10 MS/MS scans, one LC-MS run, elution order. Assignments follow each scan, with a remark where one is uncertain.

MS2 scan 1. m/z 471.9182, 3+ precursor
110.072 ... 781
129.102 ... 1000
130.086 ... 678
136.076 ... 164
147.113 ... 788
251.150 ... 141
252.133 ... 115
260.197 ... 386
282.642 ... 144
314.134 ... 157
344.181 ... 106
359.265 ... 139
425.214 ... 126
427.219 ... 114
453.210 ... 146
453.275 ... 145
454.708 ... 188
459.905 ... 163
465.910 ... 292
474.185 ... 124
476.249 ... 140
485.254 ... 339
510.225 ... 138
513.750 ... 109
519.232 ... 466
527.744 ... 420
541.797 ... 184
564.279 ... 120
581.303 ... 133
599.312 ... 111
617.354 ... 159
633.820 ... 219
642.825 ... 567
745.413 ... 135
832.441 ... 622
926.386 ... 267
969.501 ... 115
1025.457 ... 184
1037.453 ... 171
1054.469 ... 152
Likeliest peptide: KSDLHSQEEVLK as its M+1 isotope, confident, 99%
Bond coverage: 10 of 11; Observed mass: 1412.733 Da (M+1 peak)
Marked peaks: 110.072 (immonium H), 129.102 (y1-H2O+), 130.086 (y1-NH3+), 147.113 (y1+), 251.150 (internal LH), 260.197 (y2+), 282.642 (b5-NH3++), 314.134 (b3-NH3+), 359.265 (y3+), 427.219 (b4-NH3+), 453.210 (internal SDLH), 454.708 (b8-NH3++), 465.910 (precursor-NH3+++), 474.185 (internal SQEE), 476.249 (y8-H2O++), 485.254 (y8++), 519.232 (b9-NH3++), 527.744 (b9++), 541.797 (y9++), 564.279 (b5-NH3+), 581.303 (b5+), 599.312 (y10++), 617.354 (y5+), 633.820 (b11++), 642.825 (y11++), 745.413 (y6+), 832.441 (y7+), 969.501 (y8+), 1037.453 (b9-NH3+)

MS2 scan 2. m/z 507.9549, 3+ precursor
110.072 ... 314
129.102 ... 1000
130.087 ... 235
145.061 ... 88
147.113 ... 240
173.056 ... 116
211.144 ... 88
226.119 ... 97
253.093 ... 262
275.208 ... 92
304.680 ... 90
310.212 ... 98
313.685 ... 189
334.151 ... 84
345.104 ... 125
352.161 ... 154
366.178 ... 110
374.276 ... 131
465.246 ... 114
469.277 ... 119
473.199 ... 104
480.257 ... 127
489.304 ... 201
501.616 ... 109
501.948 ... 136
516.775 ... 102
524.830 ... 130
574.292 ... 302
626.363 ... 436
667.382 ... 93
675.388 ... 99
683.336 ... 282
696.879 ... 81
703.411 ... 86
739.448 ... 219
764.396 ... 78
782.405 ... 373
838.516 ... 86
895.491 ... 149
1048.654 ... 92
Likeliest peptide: N[Deamidated]GGDKPLVIHDVKK as its M+1 isotope, probable, 90%
Bond coverage: 11 of 13; Observed mass: 1520.843 Da (M+1 peak)
Marked peaks: 110.072 (immonium H), 129.102 (y1-H2O+), 130.087 (y1-NH3+), 145.061 (a2+), 147.113 (y1+), 173.056 (b2+), 211.144 (internal PL), 253.093 (internal HD), 275.208 (y2+), 304.680 (y5-H2O++), 310.212 (internal PLV), 313.685 (y5++), 345.104 (b4+), 352.161 (internal HDV), 366.178 (internal IHD), 374.276 (y3+), 465.246 (internal VIHD), 469.277 (y13+++), 473.199 (b5+), 480.257 (internal HDVK), 489.304 (y4+), 501.616 (precursor-H2O+++), 501.948 (precursor-NH3+++), 516.775 (b10++), 524.830 (y9++), 574.292 (b11++), 626.363 (y5+), 675.388 (internal PLVIHD), 683.336 (b7+), 703.411 (y13++), 739.448 (y6+), 764.396 (b8-H2O+), 782.405 (b8+), 838.516 (y7+), 895.491 (b9+), 1048.654 (y9+)

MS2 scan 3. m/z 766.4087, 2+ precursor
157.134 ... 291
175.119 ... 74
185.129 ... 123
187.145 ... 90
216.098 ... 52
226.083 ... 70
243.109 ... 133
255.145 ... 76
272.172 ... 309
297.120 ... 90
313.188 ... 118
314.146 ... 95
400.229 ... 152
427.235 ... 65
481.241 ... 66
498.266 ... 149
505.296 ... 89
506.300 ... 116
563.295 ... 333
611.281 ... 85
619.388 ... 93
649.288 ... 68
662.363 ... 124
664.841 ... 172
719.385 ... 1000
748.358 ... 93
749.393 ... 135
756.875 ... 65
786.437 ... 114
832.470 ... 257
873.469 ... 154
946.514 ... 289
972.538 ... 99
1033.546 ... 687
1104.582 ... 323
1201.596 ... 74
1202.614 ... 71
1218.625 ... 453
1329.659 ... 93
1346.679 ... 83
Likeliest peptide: AIQNASNIGVYQPR as its M+1 isotope, confident, 99%
Bond coverage: 12 of 13; Observed mass: 1530.803 Da (M+1 peak)
Marked peaks: 157.134 (a2+), 175.119 (y1+), 185.129 (b2+), 243.109 (internal QN), 255.145 (y2-NH3+), 272.172 (y2+), 313.188 (b3+), 314.146 (internal QNA), 400.229 (y3+), 427.235 (b4+), 481.241 (b5-NH3+), 498.266 (b5+), 563.295 (y4+), 662.363 (y5+), 664.841 (y12-H2O++), 719.385 (y6+), 832.470 (y7+), 946.514 (y8+), 1033.546 (y9+), 1104.582 (y10+), 1201.596 (y11-NH3+), 1218.625 (y11+), 1329.659 (y12-NH3+), 1346.679 (y12+)

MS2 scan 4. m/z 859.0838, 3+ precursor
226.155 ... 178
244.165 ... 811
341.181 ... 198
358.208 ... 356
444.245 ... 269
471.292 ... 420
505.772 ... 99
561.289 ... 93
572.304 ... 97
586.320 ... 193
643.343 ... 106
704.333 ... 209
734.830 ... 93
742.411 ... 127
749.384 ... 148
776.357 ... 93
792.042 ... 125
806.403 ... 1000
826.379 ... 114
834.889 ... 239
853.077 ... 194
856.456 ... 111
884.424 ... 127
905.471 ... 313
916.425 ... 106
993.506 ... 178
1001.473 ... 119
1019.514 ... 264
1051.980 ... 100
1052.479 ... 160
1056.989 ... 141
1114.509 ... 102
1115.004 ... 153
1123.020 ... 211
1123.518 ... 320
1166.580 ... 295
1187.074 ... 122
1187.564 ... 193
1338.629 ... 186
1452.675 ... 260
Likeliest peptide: SLKDQAVNHQNGDFNVGYDINPK as its M+2 isotope, confident, 99%
Bond coverage: 19 of 22; Observed mass: 2574.230 Da (M+2 peak)
Marked peaks: 226.155 (y2-H2O+), 244.165 (y2+), 341.181 (y3-NH3+), 358.208 (y3+), 444.245 (b4+), 471.292 (y4+), 561.289 (b10++), 572.304 (b5+), 586.320 (y5+), 643.343 (b6+), 704.333 (b13++), 742.411 (b7+), 749.384 (y6+), 806.403 (y7+), 826.379 (b15-NH3++), 834.889 (b15++), 856.456 (b8+), 884.424 (b16++), 905.471 (y8+), 916.425 (y16++), 993.506 (b9+), 1001.473 (y18++), 1019.514 (y9+), 1051.980 (b19++), 1052.479 (b19++ M+1), 1056.989 (y19-NH3++), 1114.509 (y20-NH3++), 1115.004 (y20-NH3++ M+1), 1123.020 (y20++), 1123.518 (y20++ M+1), 1166.580 (y10+), 1187.074 (y21++), 1338.629 (y12+), 1452.675 (y13+)

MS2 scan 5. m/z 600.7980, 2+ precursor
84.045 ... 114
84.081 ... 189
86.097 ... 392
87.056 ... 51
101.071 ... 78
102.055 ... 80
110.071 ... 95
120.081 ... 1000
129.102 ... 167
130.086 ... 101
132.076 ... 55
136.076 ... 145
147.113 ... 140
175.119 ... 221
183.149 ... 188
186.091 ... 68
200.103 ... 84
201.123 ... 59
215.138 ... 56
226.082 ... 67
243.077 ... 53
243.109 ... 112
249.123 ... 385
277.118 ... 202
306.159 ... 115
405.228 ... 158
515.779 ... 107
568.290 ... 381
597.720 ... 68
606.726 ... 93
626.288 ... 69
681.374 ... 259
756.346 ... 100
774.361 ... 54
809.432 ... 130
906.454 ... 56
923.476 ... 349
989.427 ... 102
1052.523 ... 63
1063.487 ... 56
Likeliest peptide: FENQLYVMR as its M+1 isotope, confident, 99%
Bond coverage: 8 of 8; Observed mass: 1199.581 Da (M+1 peak)
Marked peaks: 84.045 (immonium E-H2O), 86.097 (immonium L/I), 87.056 (immonium N), 101.071 (immonium Q), 102.055 (immonium E), 120.081 (immonium F), 136.076 (immonium Y), 175.119 (y1+), 243.109 (internal NQ), 249.123 (a2+), 277.118 (b2+), 306.159 (y2+), 405.228 (y3+), 568.290 (y4+), 681.374 (y5+), 809.432 (y6+), 906.454 (y7-NH3+), 923.476 (y7+), 1052.523 (y8+)

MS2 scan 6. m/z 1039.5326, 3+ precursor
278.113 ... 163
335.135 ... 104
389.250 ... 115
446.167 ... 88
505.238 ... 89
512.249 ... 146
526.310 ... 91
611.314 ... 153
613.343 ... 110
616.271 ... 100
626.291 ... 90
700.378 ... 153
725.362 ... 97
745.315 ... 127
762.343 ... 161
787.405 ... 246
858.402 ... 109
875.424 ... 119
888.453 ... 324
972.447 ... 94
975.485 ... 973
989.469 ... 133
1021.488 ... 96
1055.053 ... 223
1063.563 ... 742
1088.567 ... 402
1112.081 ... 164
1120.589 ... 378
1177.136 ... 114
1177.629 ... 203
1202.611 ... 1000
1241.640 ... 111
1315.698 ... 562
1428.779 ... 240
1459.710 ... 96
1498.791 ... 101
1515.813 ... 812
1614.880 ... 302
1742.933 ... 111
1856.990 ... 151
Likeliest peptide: AVYNGQEINPTANQVSLLNLSTSSSHTIR as its M+2 isotope, confident, 99%
Bond coverage: 20 of 28; Observed mass: 3115.576 Da (M+2 peak)
Marked peaks: 278.113 (internal YN), 335.135 (internal YNG), 389.250 (y3+), 505.238 (b5+), 512.249 (internal PTANQ), 526.310 (y4+), 611.314 (internal PTANQV), 613.343 (y5+), 616.271 (b6-NH3+), 700.378 (y6+), 745.315 (b7-NH3+), 762.343 (b7+), 787.405 (y7+), 858.402 (b8-NH3+), 875.424 (b8+), 888.453 (y8+), 972.447 (b9-NH3+), 975.485 (y9+), 989.469 (b9+), 1055.053 (y20-NH3++), 1063.563 (y20++), 1088.567 (y10+), 1112.081 (y21-NH3++), 1120.589 (y21++), 1177.136 (y22++), 1177.629 (y22++ M+1), 1202.611 (y11+), 1241.640 (y23++), 1315.698 (y12+), 1428.779 (y13+), 1498.791 (y14-NH3+), 1515.813 (y14+), 1614.880 (y15+), 1742.933 (y16+), 1856.990 (y17+)

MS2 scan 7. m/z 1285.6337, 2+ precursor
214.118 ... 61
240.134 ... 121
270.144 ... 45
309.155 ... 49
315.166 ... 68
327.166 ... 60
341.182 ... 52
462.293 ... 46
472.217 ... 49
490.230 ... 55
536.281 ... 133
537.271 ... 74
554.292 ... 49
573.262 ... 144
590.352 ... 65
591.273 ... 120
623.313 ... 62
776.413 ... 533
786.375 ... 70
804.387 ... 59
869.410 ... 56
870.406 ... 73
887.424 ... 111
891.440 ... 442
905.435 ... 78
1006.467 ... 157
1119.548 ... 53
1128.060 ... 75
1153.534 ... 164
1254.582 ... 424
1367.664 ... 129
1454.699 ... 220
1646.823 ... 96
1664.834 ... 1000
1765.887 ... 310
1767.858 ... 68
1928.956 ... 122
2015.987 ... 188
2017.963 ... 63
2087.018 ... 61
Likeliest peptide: VNTPAASYTPLSITFDDGEQTTIK as its M+1 isotope, confident, 99%
Bond coverage: 16 of 23; Observed mass: 2569.253 Da (M+1 peak)
Marked peaks: 214.118 (b2+), 240.134 (internal PAA), 270.144 (internal TPA), 315.166 (b3+), 327.166 (internal PAAS), 341.182 (internal TPAA), 462.293 (y4+), 490.230 (internal PAASY), 536.281 (b6-H2O+), 537.271 (b6-NH3+), 554.292 (b6+), 590.352 (y5+), 591.273 (internal PAASYT), 623.313 (b7-H2O+), 776.413 (y7+), 786.375 (b8-H2O+), 804.387 (b8+), 887.424 (b9-H2O+), 891.440 (y8+), 905.435 (b9+), 1006.467 (y9+), 1119.548 (y21-NH3++), 1128.060 (y21++), 1153.534 (y10+), 1254.582 (y11+), 1367.664 (y12+), 1454.699 (y13+), 1646.823 (y15-H2O+), 1664.834 (y15+), 1765.887 (y16+), 1928.956 (y17+), 2015.987 (y18+), 2087.018 (y19+)

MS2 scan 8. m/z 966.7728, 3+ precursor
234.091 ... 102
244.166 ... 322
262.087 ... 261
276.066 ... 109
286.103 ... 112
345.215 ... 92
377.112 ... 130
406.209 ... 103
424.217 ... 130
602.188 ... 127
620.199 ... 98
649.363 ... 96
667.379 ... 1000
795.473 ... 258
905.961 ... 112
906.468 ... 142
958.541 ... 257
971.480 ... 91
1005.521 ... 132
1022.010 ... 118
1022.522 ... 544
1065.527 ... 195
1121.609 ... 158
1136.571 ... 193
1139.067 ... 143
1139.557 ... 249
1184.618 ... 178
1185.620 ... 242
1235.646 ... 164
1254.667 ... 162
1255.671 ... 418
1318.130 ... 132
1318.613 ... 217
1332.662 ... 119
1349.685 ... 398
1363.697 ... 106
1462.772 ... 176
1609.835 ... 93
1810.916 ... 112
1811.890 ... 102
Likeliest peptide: TC[Carbamidomethyl]DGGEFSTMSNFINNYYKPGPATPK as its M+2 isotope, confident, 99%
Bond coverage: 17 of 25; Observed mass: 2897.297 Da (M+2 peak)
Marked peaks: 234.091 (a2+), 244.166 (y2+), 262.087 (b2+), 276.066 (internal C[Carbamidomethyl]D), 345.215 (y3+), 377.112 (b3+), 424.217 (internal PGPAT), 602.188 (b6-H2O+), 620.199 (b6+), 649.363 (y7-H2O+), 667.379 (y7+), 795.473 (y8+), 905.961 (y16++), 906.468 (y16++ M+1), 958.541 (y9+), 971.480 (y17++), 1022.010 (y18++), 1065.527 (y19++), 1121.609 (y10+), 1139.067 (y20++), 1235.646 (y11+), 1332.662 (y12-NH3+), 1349.685 (y12+), 1462.772 (y13+), 1609.835 (y14+), 1810.916 (y16+)

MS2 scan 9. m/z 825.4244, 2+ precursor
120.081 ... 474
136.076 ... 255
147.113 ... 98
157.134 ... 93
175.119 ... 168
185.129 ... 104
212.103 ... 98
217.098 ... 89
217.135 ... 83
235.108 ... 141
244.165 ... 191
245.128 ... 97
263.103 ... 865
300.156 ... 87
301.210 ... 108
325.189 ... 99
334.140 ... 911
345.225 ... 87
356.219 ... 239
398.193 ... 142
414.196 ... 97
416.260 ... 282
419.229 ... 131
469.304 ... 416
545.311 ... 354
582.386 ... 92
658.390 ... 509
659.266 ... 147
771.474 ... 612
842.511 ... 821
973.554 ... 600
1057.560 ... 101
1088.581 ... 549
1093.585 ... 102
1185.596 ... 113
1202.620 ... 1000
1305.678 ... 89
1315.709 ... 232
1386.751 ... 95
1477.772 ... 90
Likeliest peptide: FDALNDMALLEAAVR as its M+1 isotope, confident, 99%
Bond coverage: 12 of 14; Observed mass: 1648.834 Da (M+1 peak)
Marked peaks: 120.081 (immonium F), 157.134 (internal AL-CO), 175.119 (y1+), 185.129 (internal AL), 235.108 (a2+), 263.103 (b2+), 300.156 (internal DAL), 334.140 (b3+), 345.225 (y3+), 356.219 (internal LLE), 416.260 (y4+), 545.311 (y5+), 658.390 (y6+), 659.266 (b6-NH3+), 771.474 (y7+), 842.511 (y8+), 973.554 (y9+), 1088.581 (y10+), 1185.596 (y11-NH3+), 1202.620 (y11+), 1315.709 (y12+), 1386.751 (y13+)

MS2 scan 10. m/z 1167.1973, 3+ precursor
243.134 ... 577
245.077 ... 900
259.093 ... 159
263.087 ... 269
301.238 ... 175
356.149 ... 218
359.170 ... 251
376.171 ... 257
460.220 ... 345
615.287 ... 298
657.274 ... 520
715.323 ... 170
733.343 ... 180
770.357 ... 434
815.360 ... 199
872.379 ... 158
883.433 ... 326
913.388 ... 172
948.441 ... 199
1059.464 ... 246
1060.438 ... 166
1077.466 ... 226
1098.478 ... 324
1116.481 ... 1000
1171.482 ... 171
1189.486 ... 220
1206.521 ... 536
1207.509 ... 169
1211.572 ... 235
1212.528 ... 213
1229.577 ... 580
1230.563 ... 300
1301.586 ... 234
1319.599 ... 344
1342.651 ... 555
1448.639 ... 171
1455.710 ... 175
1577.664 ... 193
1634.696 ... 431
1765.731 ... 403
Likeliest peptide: ELLDDFTNEELEEGM[Oxidation]PFNTPEETAEILLED as its M+1 isotope, likely, 70%; ELLDDFTNEELEEGM[Oxidation]PFN[Deamidated]TPEETAEILLED, unlikely, 5%; ELLDDFTNEELEEGMPFNTP[Oxidation]EETAEILLED as its M+1 isotope, unlikely, 5%; ELLDDFTNEELEEGMP[Oxidation]FNTPEETAEILLED as its M+1 isotope, unlikely, 5%
Observed mass: 3498.570 Da (M+1 peak)
Marked peaks (best match): 243.134 (b2+), 245.077 (y2-H2O+), 259.093 (internal EE), 263.087 (y2+), 359.170 (internal PFN), 376.171 (y3+), 460.220 (internal PFNT), 657.274 (internal PEETAE), 715.323 (b6-H2O+), 733.343 (b6+), 948.441 (b8+), 1059.464 (b9-H2O+), 1060.438 (b9-NH3+), 1077.466 (b9+), 1189.486 (b10-NH3+), 1206.521 (b10+), 1301.586 (b11-H2O+), 1319.599 (b11+), 1448.639 (b12+), 1455.710 (y13-H2O+), 1577.664 (b13+), 1634.696 (b14+)

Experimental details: The sample was obtained from Segatella baroniae B14. Protein extraction, SDS-PAGE, in-gel tryptic digest, STAGE tips; nano-LC (C18, 110 min gradient) on Q Exactive HF-X, label-free quantification with MaxQuant. Experimental condition: strain: B14; material: cells; medium: M2-B. Proteins were proteolysed with trypsin. Frag. method: HCD.